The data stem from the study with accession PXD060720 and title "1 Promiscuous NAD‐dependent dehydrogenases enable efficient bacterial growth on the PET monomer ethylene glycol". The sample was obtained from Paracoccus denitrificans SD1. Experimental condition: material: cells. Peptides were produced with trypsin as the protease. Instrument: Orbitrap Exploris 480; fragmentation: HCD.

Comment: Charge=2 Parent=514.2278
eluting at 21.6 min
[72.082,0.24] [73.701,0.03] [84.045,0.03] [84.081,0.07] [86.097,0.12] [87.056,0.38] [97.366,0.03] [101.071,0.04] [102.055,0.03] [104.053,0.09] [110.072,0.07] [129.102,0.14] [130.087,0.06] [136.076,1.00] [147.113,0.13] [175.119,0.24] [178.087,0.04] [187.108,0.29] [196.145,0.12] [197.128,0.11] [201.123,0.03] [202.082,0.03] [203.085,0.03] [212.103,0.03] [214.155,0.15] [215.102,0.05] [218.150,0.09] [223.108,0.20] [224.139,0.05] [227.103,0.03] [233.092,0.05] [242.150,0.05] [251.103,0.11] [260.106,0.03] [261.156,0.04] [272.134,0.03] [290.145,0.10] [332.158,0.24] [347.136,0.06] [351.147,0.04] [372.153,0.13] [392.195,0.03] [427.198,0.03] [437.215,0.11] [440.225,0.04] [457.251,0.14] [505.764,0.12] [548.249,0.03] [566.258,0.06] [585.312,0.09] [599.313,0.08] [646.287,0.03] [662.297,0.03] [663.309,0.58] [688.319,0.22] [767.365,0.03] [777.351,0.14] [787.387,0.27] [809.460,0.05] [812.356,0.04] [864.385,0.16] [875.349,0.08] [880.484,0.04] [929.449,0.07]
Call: YSNPEFDR, very strong, 99%
Modified residues: none
Elemental formula: C45H62N12O16
Mass error: +0.4 ppm
Bonds covered: 7 of 7
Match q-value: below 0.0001
Observed mass: 1026.441 Da
Annotation:
[72.082,0.24] [unassigned] [73.701,0.03] [unassigned] [84.045,0.03] [immonium E-H2O] [84.081,0.07] [unassigned] [86.097,0.12] [unassigned] [87.056,0.38] [immonium N] [97.366,0.03] [unassigned] [101.071,0.04] [unassigned] [102.055,0.03] [immonium E] [104.053,0.09] [unassigned] [110.072,0.07] [unassigned] [129.102,0.14] [unassigned] [130.087,0.06] [unassigned] [136.076,1.00] [immonium Y] [147.113,0.13] [unassigned] [175.119,0.24] [y1] [178.087,0.04] [unassigned] [187.108,0.29] [unassigned] [196.145,0.12] [unassigned] [197.128,0.11] [unassigned] [201.123,0.03] [unassigned] [202.082,0.03] [int. SN] [203.085,0.03] [unassigned] [212.103,0.03] [int. NP] [214.155,0.15] [unassigned] [215.102,0.05] [unassigned] [218.150,0.09] [unassigned] [223.108,0.20] [a2] [224.139,0.05] [unassigned] [227.103,0.03] [int. PE] [233.092,0.05] [b2-H2O] [242.150,0.05] [unassigned] [251.103,0.11] [b2] [260.106,0.03] [unassigned] [261.156,0.04] [unassigned] [272.134,0.03] [y2-H2O] [290.145,0.10] [y2] [332.158,0.24] [y5^2] [347.136,0.06] [b3-H2O] [351.147,0.04] [unassigned] [372.153,0.13] [unassigned] [392.195,0.03] [unassigned] [427.198,0.03] [unassigned] [437.215,0.11] [y3] [440.225,0.04] [unassigned] [457.251,0.14] [unassigned] [505.764,0.12] [unassigned] [548.249,0.03] [y4-H2O] [566.258,0.06] [y4] [585.312,0.09] [unassigned] [599.313,0.08] [unassigned] [646.287,0.03] [y5-NH3] [662.297,0.03] [unassigned] [663.309,0.58] [y5] [688.319,0.22] [unassigned] [767.365,0.03] [unassigned] [777.351,0.14] [y6] [787.387,0.27] [unassigned] [809.460,0.05] [unassigned] [812.356,0.04] [unassigned] [864.385,0.16] [y7] [875.349,0.08] [unassigned] [880.484,0.04] [unassigned] [929.449,0.07] [unassigned]